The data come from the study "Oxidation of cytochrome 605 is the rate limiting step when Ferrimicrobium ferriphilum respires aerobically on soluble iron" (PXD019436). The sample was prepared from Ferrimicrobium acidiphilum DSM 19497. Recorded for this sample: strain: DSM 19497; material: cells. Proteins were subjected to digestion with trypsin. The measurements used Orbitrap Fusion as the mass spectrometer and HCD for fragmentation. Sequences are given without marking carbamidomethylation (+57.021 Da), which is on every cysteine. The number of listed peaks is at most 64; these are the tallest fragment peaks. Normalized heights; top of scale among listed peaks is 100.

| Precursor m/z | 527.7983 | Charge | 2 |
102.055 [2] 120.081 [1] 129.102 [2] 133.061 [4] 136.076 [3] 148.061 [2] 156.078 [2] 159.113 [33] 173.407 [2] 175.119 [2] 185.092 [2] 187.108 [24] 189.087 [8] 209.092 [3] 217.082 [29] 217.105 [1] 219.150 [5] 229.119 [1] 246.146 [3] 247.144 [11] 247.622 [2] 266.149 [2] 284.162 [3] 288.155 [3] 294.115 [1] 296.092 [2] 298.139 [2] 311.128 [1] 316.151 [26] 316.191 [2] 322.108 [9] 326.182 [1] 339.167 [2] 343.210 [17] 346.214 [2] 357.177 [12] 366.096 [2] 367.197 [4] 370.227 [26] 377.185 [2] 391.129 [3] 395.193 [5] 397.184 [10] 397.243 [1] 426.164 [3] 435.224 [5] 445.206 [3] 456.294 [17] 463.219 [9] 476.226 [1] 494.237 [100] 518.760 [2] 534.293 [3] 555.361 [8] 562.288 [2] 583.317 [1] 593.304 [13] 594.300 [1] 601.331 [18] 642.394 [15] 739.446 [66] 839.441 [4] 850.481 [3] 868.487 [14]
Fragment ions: 102.055 [E immonium], 159.113 [a2], 175.119 [y1], 185.092 [int(PS)], 187.108 [b2], 229.119 [int(VE)], 266.149 [int(PSV-H2O)], 284.162 [int(PSV)], 288.155 [a3], 298.139 [b3-H2O], 316.151 [b3], 326.182 [y3-NH3], 343.210 [y3], 370.227 [y7(2+)], 395.193 [b4-H2O], 397.243 [int(PSVL)], 456.294 [y4], 555.361 [y5], 642.394 [y6], 739.446 [y7], 850.481 [y8-H2O], 868.487 [y8]
Putative peptide: SVEPSVLPAR
How sure: 99%
Mods: none; Elemental formula: C46H79N13O15; Cleavages seen: 7 of 9; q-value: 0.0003; Termini: one end was not made by the enzyme